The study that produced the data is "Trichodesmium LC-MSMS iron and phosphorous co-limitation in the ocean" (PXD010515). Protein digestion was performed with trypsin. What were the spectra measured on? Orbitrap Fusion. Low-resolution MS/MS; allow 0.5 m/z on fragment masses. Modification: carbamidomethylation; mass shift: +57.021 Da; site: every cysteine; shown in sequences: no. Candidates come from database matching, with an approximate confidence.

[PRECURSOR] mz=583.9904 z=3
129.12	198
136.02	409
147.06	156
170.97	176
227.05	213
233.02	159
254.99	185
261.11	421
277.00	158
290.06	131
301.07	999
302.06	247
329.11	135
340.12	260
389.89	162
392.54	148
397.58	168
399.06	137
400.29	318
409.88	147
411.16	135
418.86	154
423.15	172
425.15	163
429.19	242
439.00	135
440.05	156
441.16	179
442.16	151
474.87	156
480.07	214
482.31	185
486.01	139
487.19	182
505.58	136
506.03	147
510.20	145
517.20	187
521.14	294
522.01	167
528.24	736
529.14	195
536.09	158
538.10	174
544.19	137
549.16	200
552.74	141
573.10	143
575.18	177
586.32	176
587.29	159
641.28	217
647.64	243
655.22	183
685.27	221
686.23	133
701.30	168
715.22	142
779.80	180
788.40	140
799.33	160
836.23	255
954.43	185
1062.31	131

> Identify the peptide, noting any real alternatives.
1) YPTPELFNFIVKPGK [0.99]

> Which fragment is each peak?
y3 = 301.07; y5 = 528.24; b2 = 261.11; immonium Y = 136.02; y4 = 429.19; y6 = 641.28; y5 isotope = 529.14; b4-H2O = 441.16; b6 = 701.30; a2 = 233.02; y1 = 147.06; y7 = 788.40; y4-H2O = 411.16

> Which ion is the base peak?
For m/z 301.07, the assignment is y3: the last 3 residues (PGK), charge 1+.

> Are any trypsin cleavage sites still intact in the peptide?
There are none.

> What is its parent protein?
Peptidase U62, modulator of DNA gyrase (Tery_4727, Q10VN6), residues 322 to 336.

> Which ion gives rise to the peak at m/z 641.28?
It is y6 at m/z 641.28: the last 6 residues (IVKPGK), charge 1+.